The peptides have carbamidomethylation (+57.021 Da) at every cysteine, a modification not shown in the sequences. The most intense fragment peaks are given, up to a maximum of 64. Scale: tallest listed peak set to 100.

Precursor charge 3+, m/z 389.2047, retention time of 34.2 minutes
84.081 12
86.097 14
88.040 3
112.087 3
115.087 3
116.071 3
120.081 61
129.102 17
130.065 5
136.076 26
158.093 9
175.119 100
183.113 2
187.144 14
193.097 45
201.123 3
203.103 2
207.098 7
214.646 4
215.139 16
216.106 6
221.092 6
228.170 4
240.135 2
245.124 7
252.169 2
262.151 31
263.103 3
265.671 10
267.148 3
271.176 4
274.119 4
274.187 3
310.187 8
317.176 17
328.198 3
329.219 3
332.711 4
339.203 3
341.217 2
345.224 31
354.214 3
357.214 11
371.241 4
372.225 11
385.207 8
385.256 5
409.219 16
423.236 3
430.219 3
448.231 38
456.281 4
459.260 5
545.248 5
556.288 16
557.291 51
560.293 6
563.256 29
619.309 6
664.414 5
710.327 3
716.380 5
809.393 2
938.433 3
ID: VKEVFDWSR
Conf.: almost certain, 99%
PTMs: none | Error: -0.4 ppm | Cleavages seen: 7 of 8 | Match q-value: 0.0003 | Organism: Sordaria macrospora | Precursor neutral mass: 1164.592 Da | Peptide ends: one end was not made by the enzyme | Order taken from the database: V1-K2
Ions assigned: 175.119 -> y1+; 120.081 -> F immonium; 448.231 -> y3+; 262.151 -> y2+; 563.256 -> y4+; 84.081 -> K-NH3 immonium; 357.214 -> b3+; 158.093 -> y1-NH3+; 245.124 -> y2-NH3+; 216.106 -> y3-NH3++; 545.248 -> y4-H2O+; 228.170 -> b2+; 456.281 -> b4+; 274.119 -> internal WS; 710.327 -> y5+; 329.219 -> a3+; 263.103 -> internal FD; 430.219 -> y3-H2O+; 88.040 -> D immonium; 339.203 -> b3-H2O+; 112.087 -> R-NH3 immonium; 938.433 -> y7+; 809.393 -> y6+

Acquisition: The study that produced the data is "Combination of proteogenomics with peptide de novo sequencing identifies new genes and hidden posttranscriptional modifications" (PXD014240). This sample is of Sordaria macrospora origin. Peptides were produced with trypsin as the protease.